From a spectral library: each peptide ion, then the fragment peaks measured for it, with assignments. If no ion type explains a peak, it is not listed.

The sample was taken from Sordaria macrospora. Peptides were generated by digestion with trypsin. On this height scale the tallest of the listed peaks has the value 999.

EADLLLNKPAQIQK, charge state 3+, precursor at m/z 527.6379
m/z: 129.102; Int: 363 "y1-H2O"
m/z: 130.086; Int: 52 "y1-NH3"
m/z: 147.113; Int: 103 "y1"
m/z: 173.092; Int: 119 "a2"
m/z: 183.076; Int: 128 "b2-H2O"
m/z: 199.180; Int: 128 "internal-LL-CO"
m/z: 201.088; Int: 30 "b2"
m/z: 201.123; Int: 130 "internal-DL-CO"
m/z: 227.175; Int: 87 "internal-LL"
m/z: 228.134; Int: 57 "internal-LN"
m/z: 229.117; Int: 108 "internal-DL"
m/z: 242.150; Int: 26 "internal-QI"
m/z: 257.160; Int: 44 "y2-H2O"
m/z: 258.145; Int: 83 "y2-NH3"
m/z: 275.171; Int: 62 "y2"
m/z: 297.155; Int: 110 "internal-PAQ"
m/z: 298.102; Int: 134 "b3-H2O"
m/z: 300.156; Int: 23 "internal-ADL"
m/z: 316.112; Int: 26 "b3"
m/z: 341.218; Int: 31 "internal-LLN"
m/z: 388.255; Int: 57 "y3"
m/z: 406.752; Int: 47 "y7++"
m/z: 410.240; Int: 69 "internal-PAQI"
m/z: 411.187; Int: 205 "b4-H2O"
m/z: 463.773; Int: 39 "y8++"
m/z: 511.803; Int: 22 "y9-NH3++"
m/z: 516.314; Int: 33 "y4"
m/z: 524.264; Int: 40 "b5-H2O"
m/z: 538.295; Int: 86 "internal-PAQIQ"
m/z: 587.353; Int: 65 "y5"
m/z: 667.381; Int: 54 "y6-NH3"
m/z: 684.403; Int: 999 "y6"
m/z: 690.910; Int: 22 "y12++"
m/z: 812.498; Int: 137 "y7"
m/z: 909.518; Int: 22 "y8-NH3"
m/z: 926.537; Int: 173 "y8"
m/z: 1039.620; Int: 206 "y9"
m/z: 1152.704; Int: 145 "y10"
Estimated probability: 0.99

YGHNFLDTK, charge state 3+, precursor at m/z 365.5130
m/z: 84.081; Int: 278 "imm K-NH3"
m/z: 86.097; Int: 473 "imm L/I"
m/z: 87.055; Int: 43 "imm N"
m/z: 88.040; Int: 36 "imm D"
m/z: 101.108; Int: 32 "imm K"
m/z: 110.071; Int: 221 "imm H"
m/z: 120.081; Int: 295 "imm F"
m/z: 129.102; Int: 325 "y1-H2O"
m/z: 130.086; Int: 152 "y1-NH3"
m/z: 136.076; Int: 999 "imm Y"
m/z: 147.113; Int: 299 "y1"
m/z: 167.092; Int: 89 "internal-GH-CO"
m/z: 189.087; Int: 19 "internal-DT-CO"
m/z: 195.088; Int: 310 "internal-GH"
m/z: 217.081; Int: 17 "internal-DT"
m/z: 229.118; Int: 25 "internal-LD"
m/z: 230.149; Int: 161 "y2-H2O"
m/z: 234.123; Int: 36 "internal-NF-CO"
m/z: 248.160; Int: 766 "y2"
m/z: 252.108; Int: 66 "internal-HN"
m/z: 262.118; Int: 57 "internal-NF"
m/z: 309.130; Int: 99 "internal-GHN"
m/z: 330.167; Int: 51 "internal-LDT"
m/z: 345.177; Int: 36 "y3-H2O"
m/z: 358.151; Int: 109 "b3"
m/z: 363.188; Int: 228 "y3"
m/z: 375.202; Int: 17 "internal-NFL"
m/z: 444.198; Int: 19 "a4"
m/z: 455.168; Int: 87 "b4-NH3"
m/z: 456.197; Int: 68 "internal-GHNF"
m/z: 466.234; Int: 18 "y8++"
m/z: 472.191; Int: 82 "b4"
m/z: 476.271; Int: 102 "y4"
m/z: 591.270; Int: 53 "a5"
m/z: 602.238; Int: 95 "b5-NH3"
m/z: 619.262; Int: 116 "b5"
m/z: 623.339; Int: 45 "y5"
m/z: 737.378; Int: 149 "y6"
Estimated probability: 0.99

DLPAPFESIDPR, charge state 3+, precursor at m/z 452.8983
m/z: 102.055; Int: 47 "imm E"
m/z: 120.081; Int: 74 "imm F"
m/z: 141.102; Int: 101 "internal-PA-CO"
m/z: 169.097; Int: 81 "internal-PA"
m/z: 175.118; Int: 68 "y1"
m/z: 201.123; Int: 533 "a2"
m/z: 217.133; Int: 82 "internal-PF-CO"
m/z: 229.118; Int: 69 "b2"
m/z: 245.128; Int: 57 "internal-PF"
m/z: 254.161; Int: 18 "y2-H2O"
m/z: 255.144; Int: 30 "y2-NH3"
m/z: 266.150; Int: 19 "internal-PAP"
m/z: 272.171; Int: 999 "y2"
m/z: 277.117; Int: 14 "internal-FE"
m/z: 326.170; Int: 21 "b3"
m/z: 374.170; Int: 86 "internal-PFE"
m/z: 387.198; Int: 27 "y3"
m/z: 397.206; Int: 22 "b4"
m/z: 413.217; Int: 35 "internal-PAPF"
m/z: 461.202; Int: 31 "internal-PFES"
m/z: 500.283; Int: 16 "y4"
m/z: 587.312; Int: 65 "y5"
m/z: 689.313; Int: 78 "internal-PFESID"
m/z: 716.355; Int: 40 "y6"
m/z: 857.402; Int: 18 "b8"
m/z: 863.419; Int: 27 "y7"
m/z: 960.477; Int: 57 "y8"
Estimated probability: 0.99

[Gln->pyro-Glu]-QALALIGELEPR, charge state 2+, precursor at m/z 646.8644
m/z: 185.128; Int: 22 "internal-AL"
m/z: 255.145; Int: 57 "y2-NH3"
m/z: 268.165; Int: 51 "a3"
m/z: 272.171; Int: 320 "y2"
m/z: 296.160; Int: 396 "b3"
m/z: 300.156; Int: 15 "internal-IGE"
m/z: 339.202; Int: 144 "a4"
m/z: 367.197; Int: 809 "b4"
m/z: 401.213; Int: 50 "y3"
m/z: 452.285; Int: 65 "a5"
m/z: 480.281; Int: 243 "b5"
m/z: 514.298; Int: 109 "y4"
m/z: 593.365; Int: 31 "b6"
m/z: 643.342; Int: 67 "y5"
m/z: 682.345; Int: 16 "y6-H2O"
m/z: 700.362; Int: 999 "y6"
m/z: 813.445; Int: 611 "y7"
m/z: 926.527; Int: 203 "y8"
m/z: 997.561; Int: 16 "y9"
Estimated probability: 0.99